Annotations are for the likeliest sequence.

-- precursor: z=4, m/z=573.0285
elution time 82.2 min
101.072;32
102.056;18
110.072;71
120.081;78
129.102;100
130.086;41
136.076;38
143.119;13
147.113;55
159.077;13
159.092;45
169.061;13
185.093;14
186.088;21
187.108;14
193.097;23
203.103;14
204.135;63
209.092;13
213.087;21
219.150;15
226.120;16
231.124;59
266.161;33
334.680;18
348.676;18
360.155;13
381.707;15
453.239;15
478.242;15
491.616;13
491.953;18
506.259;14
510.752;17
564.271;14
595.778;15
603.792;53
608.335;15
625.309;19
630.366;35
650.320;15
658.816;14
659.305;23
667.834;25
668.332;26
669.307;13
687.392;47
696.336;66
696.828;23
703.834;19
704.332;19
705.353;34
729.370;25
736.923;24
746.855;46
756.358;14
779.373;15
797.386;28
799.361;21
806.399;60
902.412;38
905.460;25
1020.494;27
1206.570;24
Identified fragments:
y1-H2O: 129.102
imm F: 120.081
imm H: 110.072
y2: 204.135
y7: 806.399
y1: 147.113
y10++: 603.792
y13++: 746.855
y4+++: 159.092
y1-NH3: 130.086
y6: 705.353
b2: 266.161
imm Q: 101.072
b7: 797.386
y9: 1020.494
y8: 905.460
y10: 1206.570
y11-NH3++: 659.305
int(GQ): 186.088
int(PD): 213.087
b5: 625.309
imm E: 102.056
b6++: 348.676
y9++: 510.752
b4: 478.242
y8++: 453.239
int(PD-CO): 185.093
y2-NH3: 187.108
y11-H2O++: 658.816
int(TT): 203.103
int(PDF): 360.155
int(TG): 159.077
ID: KHPDFATTGQWDVTTERDGK
Conf.: firm, 99%
Competing matches: none found
Mods: none | Monoisotopic mass: 2288.0822 Da | Precursor error: +1.2 ppm | Explained intensity: 59% | Bond coverage: 13 of 19 | Species: Homo sapiens | Order taken from the database: K1-H2, P3-D4, T8-Q10, T15-E16, R17-D18

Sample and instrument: The sample is from Homo sapiens. Sample conditions: method: Q Exactive, LC-MS/MS. The fragmentation method was HCD.